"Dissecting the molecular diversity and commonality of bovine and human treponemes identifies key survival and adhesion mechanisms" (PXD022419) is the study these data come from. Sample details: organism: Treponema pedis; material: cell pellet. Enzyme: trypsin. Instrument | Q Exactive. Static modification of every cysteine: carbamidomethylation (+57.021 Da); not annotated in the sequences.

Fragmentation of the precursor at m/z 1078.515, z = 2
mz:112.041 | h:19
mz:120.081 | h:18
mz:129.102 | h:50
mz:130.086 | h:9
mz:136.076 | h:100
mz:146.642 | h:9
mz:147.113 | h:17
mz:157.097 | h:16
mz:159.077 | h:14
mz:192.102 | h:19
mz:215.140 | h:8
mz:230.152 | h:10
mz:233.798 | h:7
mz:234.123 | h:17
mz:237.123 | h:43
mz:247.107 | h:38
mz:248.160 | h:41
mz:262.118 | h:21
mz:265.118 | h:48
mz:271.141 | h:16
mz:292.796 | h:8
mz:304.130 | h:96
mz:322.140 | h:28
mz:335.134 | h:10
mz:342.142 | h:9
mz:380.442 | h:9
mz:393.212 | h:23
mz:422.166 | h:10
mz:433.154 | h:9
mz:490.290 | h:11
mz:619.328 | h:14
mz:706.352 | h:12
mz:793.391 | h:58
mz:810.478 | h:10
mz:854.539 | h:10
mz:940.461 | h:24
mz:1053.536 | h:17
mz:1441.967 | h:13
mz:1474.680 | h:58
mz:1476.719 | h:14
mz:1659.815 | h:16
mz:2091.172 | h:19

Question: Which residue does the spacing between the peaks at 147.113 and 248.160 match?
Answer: A difference of 101.047 is observed; it matches threonine (T), residue mass 101.048.

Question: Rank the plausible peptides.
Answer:
1. YTGVNFSGNYLFSSEELTK (prob. 0.99)

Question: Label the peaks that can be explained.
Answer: 120.08 [F immonium], 129.10 [y1-H2O+], 130.09 [y1-NH3+], 136.08 [Y immonium], 147.11 [y1+], 157.10 [GV internal], 159.08 [TG internal], 215.14 [LT internal], 230.15 [y2-H2O+], 234.12 [NF-CO internal], 237.12 [a2+], 247.11 [b2-H2O+], 248.16 [y2+], 262.12 [NF internal], 265.12 [b2+], 271.14 [GVN internal], 304.13 [b3-H2O+], 322.14 [b3+], 335.13 [GNY internal], 422.17 [SGNY internal], 433.15 [SSEE internal], 490.29 [y4+], 619.33 [y5+], 706.35 [y6+], 793.39 [y7+], 940.46 [y8+], 1053.54 [y9+]